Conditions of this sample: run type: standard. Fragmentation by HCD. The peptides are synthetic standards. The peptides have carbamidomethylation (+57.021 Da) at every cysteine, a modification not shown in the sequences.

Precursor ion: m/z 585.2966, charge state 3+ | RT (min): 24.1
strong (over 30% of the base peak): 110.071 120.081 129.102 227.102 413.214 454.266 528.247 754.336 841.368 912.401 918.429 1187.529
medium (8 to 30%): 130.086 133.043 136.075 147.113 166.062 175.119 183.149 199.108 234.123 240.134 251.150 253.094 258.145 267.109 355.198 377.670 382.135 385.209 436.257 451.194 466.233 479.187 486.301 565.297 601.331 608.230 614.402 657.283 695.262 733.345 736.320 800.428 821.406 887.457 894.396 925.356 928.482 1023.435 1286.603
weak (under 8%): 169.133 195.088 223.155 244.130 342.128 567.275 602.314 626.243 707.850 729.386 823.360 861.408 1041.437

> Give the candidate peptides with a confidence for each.
IPEKVFQASPEDHEK, 99%

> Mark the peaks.
Imm-H = 110.071 | Imm-F = 120.081 | y1-H2O = 129.102 | y1-NH3 = 130.086 | y1 = 147.113 | a2 = 183.149 | internal-PE-CO = 199.108 | internal-PE = 227.102 | internal-DH = 253.094 | y2-H2O = 258.145 | internal-HE = 267.109 | internal-PED = 342.128 | internal-PEK = 355.198 | y6++ = 377.670 | internal-EDH = 382.135 | y3 = 413.214 | internal-PEKV = 454.266 | internal-PEDH = 479.187 | y4 = 528.247 | internal-PEKVF = 601.331 | internal-PEDHE = 608.230 | y5 = 657.283 | y12++ = 707.850 | y6-H2O = 736.320 | y6 = 754.336 | y7-H2O = 823.360 | y7 = 841.368 | y8-H2O = 894.396 | y8 = 912.401 | y9-NH3 = 1023.435 | y10 = 1187.529 | y11 = 1286.603

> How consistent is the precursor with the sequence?
Calc. m/z 585.2967, error -0.2 ppm.